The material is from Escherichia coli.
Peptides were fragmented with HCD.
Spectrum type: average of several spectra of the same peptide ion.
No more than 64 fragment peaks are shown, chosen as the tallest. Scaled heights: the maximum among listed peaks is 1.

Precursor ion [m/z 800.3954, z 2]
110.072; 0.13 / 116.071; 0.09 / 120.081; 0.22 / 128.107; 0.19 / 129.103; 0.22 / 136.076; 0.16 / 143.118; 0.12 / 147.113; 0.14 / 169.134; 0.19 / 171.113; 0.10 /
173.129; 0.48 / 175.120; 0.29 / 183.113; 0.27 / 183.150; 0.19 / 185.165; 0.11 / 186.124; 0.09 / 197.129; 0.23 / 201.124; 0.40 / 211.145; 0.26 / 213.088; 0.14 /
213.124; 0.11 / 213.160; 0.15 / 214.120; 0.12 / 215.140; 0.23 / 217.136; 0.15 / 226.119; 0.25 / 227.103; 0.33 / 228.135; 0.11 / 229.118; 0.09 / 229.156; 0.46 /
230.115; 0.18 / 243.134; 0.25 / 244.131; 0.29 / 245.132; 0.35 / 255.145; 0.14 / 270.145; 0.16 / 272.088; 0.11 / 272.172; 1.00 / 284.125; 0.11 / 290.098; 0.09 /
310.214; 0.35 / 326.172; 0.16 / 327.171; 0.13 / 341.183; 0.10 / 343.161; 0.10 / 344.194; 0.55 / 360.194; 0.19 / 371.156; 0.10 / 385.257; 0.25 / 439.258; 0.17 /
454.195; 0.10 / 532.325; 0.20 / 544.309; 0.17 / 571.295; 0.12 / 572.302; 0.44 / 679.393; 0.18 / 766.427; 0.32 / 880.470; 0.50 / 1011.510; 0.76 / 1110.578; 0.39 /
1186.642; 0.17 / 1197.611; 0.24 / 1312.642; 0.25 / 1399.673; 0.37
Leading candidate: VTSN[Deamidated]SVMNSFFIPR 99%
Modified residues: deamidation on N4; Theoretical neutral mass: 1598.7763 Da; Backbone bonds with an ion: 12 of 13; Taxon: Escherichia coli
Interpreted peaks:
  120.081 imm(F)
  173.129 a2
  175.120 y1
  183.113 b2-18
  183.150 internal IP-28
  201.124 b2
  211.145 internal IP
  255.145 y2-17
  270.145 b3-18
  272.088 internal SN[Deamidated]S-18
  272.172 y2
  290.098 internal SN[Deamidated]S
  385.257 y3
  532.325 y4
  679.393 y5
  766.427 y6
  880.470 y7
  1011.510 y8
  1110.578 y9
  1197.611 y10
  1312.642 y11
  1399.673 y12